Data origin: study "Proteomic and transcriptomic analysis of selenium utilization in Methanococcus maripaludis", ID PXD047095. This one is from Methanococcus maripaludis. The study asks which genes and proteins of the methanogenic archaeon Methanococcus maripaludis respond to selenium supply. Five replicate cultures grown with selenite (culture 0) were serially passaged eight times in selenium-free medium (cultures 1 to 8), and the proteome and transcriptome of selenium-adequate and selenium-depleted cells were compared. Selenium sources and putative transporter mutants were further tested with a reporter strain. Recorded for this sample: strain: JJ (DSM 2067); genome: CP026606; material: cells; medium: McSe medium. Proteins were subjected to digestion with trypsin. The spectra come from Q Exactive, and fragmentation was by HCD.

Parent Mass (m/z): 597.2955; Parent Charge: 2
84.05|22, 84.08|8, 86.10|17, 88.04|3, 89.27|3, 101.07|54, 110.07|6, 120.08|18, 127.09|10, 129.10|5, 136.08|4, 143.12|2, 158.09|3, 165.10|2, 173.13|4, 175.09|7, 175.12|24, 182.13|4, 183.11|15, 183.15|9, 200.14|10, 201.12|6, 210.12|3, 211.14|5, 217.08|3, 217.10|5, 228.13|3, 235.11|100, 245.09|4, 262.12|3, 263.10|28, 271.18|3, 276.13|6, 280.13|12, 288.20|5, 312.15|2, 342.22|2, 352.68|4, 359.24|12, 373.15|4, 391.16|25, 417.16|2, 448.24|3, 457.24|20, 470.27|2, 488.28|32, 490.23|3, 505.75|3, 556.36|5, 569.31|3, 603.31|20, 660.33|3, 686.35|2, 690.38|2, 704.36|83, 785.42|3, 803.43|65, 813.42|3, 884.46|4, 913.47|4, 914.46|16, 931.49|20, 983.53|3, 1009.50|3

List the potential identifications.
DFQVTDEALR
Confidence in the match: secure, 99%

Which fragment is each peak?
175.12: y1
288.20: y2
359.24: y3
488.28: y4
603.31: y5
704.36: y6
352.68: y6++
803.43: y7
931.49: y8
263.10: b2
391.16: b3
490.23: b4
158.09: y1-NH3
271.18: y2-NH3
342.22: y3-NH3
470.27: y4-H2O
686.35: y6-H2O
785.42: y7-H2O
913.47: y8-H2O
914.46: y8-NH3
457.24: y8-H2O++
245.09: b2-H2O
373.15: b3-H2O
88.04: a1
235.11: a2
173.13: VT-CO internal
183.11: VT-H2O internal
200.14: QV-CO internal
201.12: VT internal
217.08: TD internal
228.13: QV internal
276.13: FQ internal
417.16: TDEA internal
84.05: Imm-E-H2O
86.10: Imm-L/I
101.07: Imm-Q
120.08: Imm-F

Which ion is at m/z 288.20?
The peak at m/z 288.20 belongs to y2, i.e. the last 2 residues (LR), charge 1+.

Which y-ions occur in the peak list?
y1, y2, y3, y4, y5, y6, y7 and y8.

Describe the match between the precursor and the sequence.
Computed m/z 597.2935, giving +3.4 ppm error.